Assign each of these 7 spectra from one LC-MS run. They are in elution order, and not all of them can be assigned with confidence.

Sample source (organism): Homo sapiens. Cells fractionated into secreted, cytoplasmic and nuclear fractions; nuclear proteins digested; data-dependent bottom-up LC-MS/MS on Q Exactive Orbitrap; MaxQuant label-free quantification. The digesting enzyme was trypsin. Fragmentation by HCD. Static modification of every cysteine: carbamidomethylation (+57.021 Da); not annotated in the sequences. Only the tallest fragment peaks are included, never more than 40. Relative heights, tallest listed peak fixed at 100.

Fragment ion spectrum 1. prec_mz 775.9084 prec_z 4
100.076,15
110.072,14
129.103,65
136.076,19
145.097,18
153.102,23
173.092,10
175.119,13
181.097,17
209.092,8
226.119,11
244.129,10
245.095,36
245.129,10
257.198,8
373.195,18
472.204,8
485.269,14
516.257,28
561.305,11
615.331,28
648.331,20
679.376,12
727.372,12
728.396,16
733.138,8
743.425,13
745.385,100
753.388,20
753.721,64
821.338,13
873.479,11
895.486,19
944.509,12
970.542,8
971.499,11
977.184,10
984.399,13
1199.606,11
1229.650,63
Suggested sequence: ATPM[Oxidation]PSRPSTTPFIDKKPTSAKPSSTTPR
Probability correct: 90%
Elemental formula: C134H222N38O44S; Bond coverage: 11 of 28; Species: Homo sapiens; Order not fixed by the main ion series: A1-T2, P3-M4, P5-D15, P18-S20, S25-P28
Explained peaks:
745.385	y7
1229.650	y12
245.095	int(PM[Oxidation])
615.331	y12++
648.331	y6
895.486	y25+++
145.097	a2
373.195	y7++
485.269	int(PTSAK)
175.119	y1
743.425	y14++
679.376	y13++
944.509	y9
727.372	y7-H2O
561.305	y5
873.479	y8
245.129	int(PF)
173.092	b2
244.129	int(DK)
257.198	int(KK)
970.542	y18-H2O++

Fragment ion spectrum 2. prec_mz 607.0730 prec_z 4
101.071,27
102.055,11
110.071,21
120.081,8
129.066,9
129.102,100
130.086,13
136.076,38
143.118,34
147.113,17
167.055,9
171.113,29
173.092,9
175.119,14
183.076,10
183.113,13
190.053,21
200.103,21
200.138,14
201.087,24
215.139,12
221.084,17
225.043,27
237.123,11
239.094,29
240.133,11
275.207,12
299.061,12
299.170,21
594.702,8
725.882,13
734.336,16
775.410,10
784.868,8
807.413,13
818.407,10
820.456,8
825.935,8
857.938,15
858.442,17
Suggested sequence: VAQVAEITYGQKVM[Oxidation]EKETEKK
Probability correct: 90%
Elemental formula: C105H177N27O36S; Bond coverage: 7 of 20; Species: Homo sapiens; Order not fixed by the main ion series: V1-A2, V4-I7, G10-E19
Explained peaks:
129.102	y1-H2O
136.076	imm(Y)
143.118	a2
171.113	b2
101.071	imm(Q)
299.170	b3
858.442	y14++ 13C
147.113	y1
857.938	y14++
130.086	y1-NH3
807.413	y13++
725.882	y12++
275.207	y2
102.055	imm(E)
775.410	y13-CH4SO++
825.935	y14-CH4SO++

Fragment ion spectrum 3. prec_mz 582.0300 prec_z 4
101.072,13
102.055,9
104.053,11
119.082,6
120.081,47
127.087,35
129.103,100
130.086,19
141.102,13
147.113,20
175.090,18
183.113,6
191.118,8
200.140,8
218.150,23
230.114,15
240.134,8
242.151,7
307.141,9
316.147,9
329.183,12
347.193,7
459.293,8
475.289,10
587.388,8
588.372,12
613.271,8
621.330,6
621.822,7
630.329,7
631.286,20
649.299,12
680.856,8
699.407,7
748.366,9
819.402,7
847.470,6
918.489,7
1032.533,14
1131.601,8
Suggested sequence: AMKDEEKM[Oxidation]ELQEMQLKEAK
Probability correct: 35%
Other candidates: AMKDEEKM[Oxidation]EIQEMQLKEAK (35%); AM[Oxidation]KDEEKMELQEMQLKEAK (15%)
Explained peaks (top candidate):
129.103	y1-H2O
218.150	y2
147.113	y1
130.086	y1-NH3
175.090	a2
101.072	imm(Q)
329.183	y3-H2O
588.372	y5
104.053	imm(M)
475.289	y4
102.055	imm(E)
200.140	y2-H2O
347.193	y3
699.407	y6-NH3
847.470	y7

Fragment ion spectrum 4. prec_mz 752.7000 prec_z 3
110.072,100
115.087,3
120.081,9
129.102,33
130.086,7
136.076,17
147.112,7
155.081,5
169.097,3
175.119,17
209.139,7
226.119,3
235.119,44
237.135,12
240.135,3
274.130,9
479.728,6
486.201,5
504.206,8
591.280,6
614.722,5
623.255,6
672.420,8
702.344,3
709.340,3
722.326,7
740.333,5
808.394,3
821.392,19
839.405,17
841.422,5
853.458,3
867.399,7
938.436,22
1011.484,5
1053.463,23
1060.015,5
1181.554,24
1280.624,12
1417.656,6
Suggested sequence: HPGSFDVVHVKDAN[Deamidated]GNSFATR
Probability correct: 80%
Other candidates: HPGSFDVVHVKDANGN[Deamidated]SFATR (15%)
Localization is not certain.
Explained peaks (top candidate):
110.072	imm(H)
235.119	b2
1181.554	y11
1053.463	y10
938.436	y9
821.392	b8-H2O
839.405	b8
175.119	y1
1280.624	y12
237.135	int(VH)
274.130	b3-H2O
120.081	imm(F)
504.206	int(PGSFD)
722.326	b7-H2O
867.399	y8
209.139	int(VH-CO)
591.280	y11++
479.728	b9-H2O++
623.255	b6-H2O
155.081	int(PG)
740.333	b7
1011.484	y19++
1060.015	y20++
709.340	y13++

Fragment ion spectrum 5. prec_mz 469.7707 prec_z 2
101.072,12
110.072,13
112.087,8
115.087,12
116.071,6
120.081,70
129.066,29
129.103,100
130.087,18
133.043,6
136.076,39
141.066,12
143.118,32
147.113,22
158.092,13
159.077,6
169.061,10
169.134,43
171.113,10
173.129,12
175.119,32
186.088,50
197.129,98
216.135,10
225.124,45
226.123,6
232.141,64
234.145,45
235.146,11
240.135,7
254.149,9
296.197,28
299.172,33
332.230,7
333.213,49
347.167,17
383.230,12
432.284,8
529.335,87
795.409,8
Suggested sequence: [Gln->pyro-Glu]-QLGQPVVSK
Probability correct: 99%
Elemental formula: C42H71N11O13; Bond coverage: 6 of 8; Species: Homo sapiens; Order not fixed by the main ion series: Q1-L2, G3-Q4
Explained peaks:
129.103	y1-H2O
197.129	a2
529.335	y5
333.213	y3
225.124	b2
234.145	y2
299.172	int(LGQ)
296.197	int(PVV)
147.113	y1
130.087	y1-NH3
101.072	imm(Q)
383.230	int(PVVS)
216.135	y2-H2O
254.149	a3
432.284	y4

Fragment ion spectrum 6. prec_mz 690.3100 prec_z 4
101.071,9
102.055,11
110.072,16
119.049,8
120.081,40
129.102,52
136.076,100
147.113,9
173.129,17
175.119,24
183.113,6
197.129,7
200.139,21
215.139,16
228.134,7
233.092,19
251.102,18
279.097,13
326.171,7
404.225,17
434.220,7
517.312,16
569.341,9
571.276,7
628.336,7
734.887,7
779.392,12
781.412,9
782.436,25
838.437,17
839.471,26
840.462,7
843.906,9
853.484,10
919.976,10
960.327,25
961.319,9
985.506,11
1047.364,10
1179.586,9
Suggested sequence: YDYN[Deamidated]SGEELESYKGHFGPIHCVR
Probability correct: 85%
Elemental formula: C122H172N32O40S; Bond coverage: 10 of 22; Species: Homo sapiens; Order not fixed by the main ion series: Y1-D2, Y3-L9, S11-K13, G14-H15, P18-I19, C21-V22
Explained peaks:
136.076	imm(Y)
120.081	imm(F)
175.119	y1
251.102	a2
838.437	y7
110.072	imm(H)
279.097	b2
779.392	y13++
985.506	y8
102.055	imm(E)
781.412	y6
1179.586	y10
843.906	y14++
571.276	y4
434.220	y3

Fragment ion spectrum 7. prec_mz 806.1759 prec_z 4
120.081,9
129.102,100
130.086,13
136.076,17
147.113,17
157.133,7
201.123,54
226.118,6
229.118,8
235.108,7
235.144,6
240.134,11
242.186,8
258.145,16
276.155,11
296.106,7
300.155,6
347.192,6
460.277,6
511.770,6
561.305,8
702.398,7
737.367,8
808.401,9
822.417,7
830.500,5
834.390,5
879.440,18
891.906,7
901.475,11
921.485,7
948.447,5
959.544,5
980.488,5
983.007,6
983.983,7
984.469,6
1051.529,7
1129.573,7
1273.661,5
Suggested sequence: KLKGTEDELDKYSEALKDAQEKLELAEK
Probability correct: 90%
Elemental formula: C140H233N35O51; Bond coverage: 12 of 27; Order not fixed by the main ion series: K1-L2, K3-D7, E8-D10, Y12-K17, D18-Q20, L23-E24
Explained peaks:
129.102	y1-H2O
136.076	imm(Y)
147.113	y1
258.145	b7+++
130.086	y1-NH3
276.155	y2
242.186	b2
702.398	y6
1129.573	b10
347.192	y3
460.277	y4
983.007	y17++
959.544	y8
1273.661	y11
830.500	y7